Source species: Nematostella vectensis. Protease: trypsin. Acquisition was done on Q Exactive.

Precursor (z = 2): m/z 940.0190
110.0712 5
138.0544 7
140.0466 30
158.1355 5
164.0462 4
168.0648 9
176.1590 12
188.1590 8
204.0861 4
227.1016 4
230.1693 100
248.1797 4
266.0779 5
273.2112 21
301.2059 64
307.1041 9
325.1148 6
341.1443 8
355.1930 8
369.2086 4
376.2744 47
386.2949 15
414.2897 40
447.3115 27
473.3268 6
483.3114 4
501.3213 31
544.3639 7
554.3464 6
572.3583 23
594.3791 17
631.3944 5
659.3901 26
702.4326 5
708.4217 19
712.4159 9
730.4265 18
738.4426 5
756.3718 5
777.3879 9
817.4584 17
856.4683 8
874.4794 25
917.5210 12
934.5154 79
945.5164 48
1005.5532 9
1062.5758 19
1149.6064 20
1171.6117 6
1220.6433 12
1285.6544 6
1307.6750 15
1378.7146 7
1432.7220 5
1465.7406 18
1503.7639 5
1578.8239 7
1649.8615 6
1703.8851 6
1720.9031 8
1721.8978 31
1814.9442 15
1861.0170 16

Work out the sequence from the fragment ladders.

At charge 2+, a precursor m/z of 940.0190 gives a neutral mass of 1878.023 Da.

y series from the C-terminal end, starting value H2O + H+ (19.018):
y1 376.2744: +357.2566 = K(+229.16)
y2 447.3115: +71.0371 = A
y3 594.3791: +147.0676 = F
y4 708.4217: +114.0426 = N
y6 934.5154: +226.0937 = possibly E + P (order not shown)
y7 1005.5532: +71.0378 = A
y8 1062.5758: +57.0226 = G
y9 1149.6064: +87.0306 = S
y10 1220.6433: +71.0369 = A
y11 1307.6750: +87.0317 = S
y12 1378.7146: +71.0396 = A
y13 1465.7406: +87.0260 = S
y14 1578.8239: +113.0833 = L/I
Interval from the last y ion to the full peptide (MH+): 300.21 = A with the terminal +229.16

The b ions, taken from the N-terminus, build up from a proton (1.007):
b1 301.2059: +300.1986 = A with the terminal +229.16
b2 414.2897: +113.0838 = L/I
b3 501.3213: +87.0316 = S
b4 572.3583: +71.0370 = A
b5 659.3901: +87.0318 = S
b6 730.4265: +71.0364 = A
b7 817.4584: +87.0319 = S
b8 874.4794: +57.0210 = G
b9 945.5164: +71.0370 = A
b11 1171.6117: +226.0953 = possibly E + P (order not shown)
b12 1285.6544: +114.0427 = N
b13 1432.7220: +147.0676 = F
b14 1503.7639: +71.0419 = A
From the last b ion up to MH+ less water: 357.26 = K(+229.16)

The steps fix [+229.1629]-ALSASASGA{226.0953}NFAK[+229.1629], where a mass stands for residues that they leave open. Any L could be I.

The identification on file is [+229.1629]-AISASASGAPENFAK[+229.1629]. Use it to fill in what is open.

Gap 226.0953 -> PE (226.095)
Calculated mass 1878.025 Da; observed 1878.023 Da.

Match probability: 99%
Fragment ions:
m/z 376.2744: y1
m/z 447.3115: y2
m/z 594.3791: y3
m/z 708.4217: y4
m/z 934.5154: y6
m/z 1005.5532: y7
m/z 1062.5758: y8
m/z 1149.6064: y9
m/z 1220.6433: y10
m/z 1307.6750: y11
m/z 1378.7146: y12
m/z 1465.7406: y13
m/z 1578.8239: y14
m/z 301.2059: b1
m/z 414.2897: b2
m/z 501.3213: b3
m/z 572.3583: b4
m/z 659.3901: b5
m/z 730.4265: b6
m/z 817.4584: b7
m/z 874.4794: b8
m/z 945.5164: b9
m/z 1171.6117: b11
m/z 1285.6544: b12
m/z 1432.7220: b13
m/z 1503.7639: b14
m/z 483.3114: b3-18
m/z 554.3464: b4-18
m/z 712.4159: b6-18
m/z 856.4683: b8-18
m/z 273.2112: a1
m/z 386.2949: a2
m/z 473.3268: a3
m/z 544.3639: a4
m/z 631.3944: a5
m/z 702.4326: a6
m/z 917.5210: a9
m/z 227.1016: int(PE)
m/z 341.1443: int(PEN)
m/z 230.1693: tag ion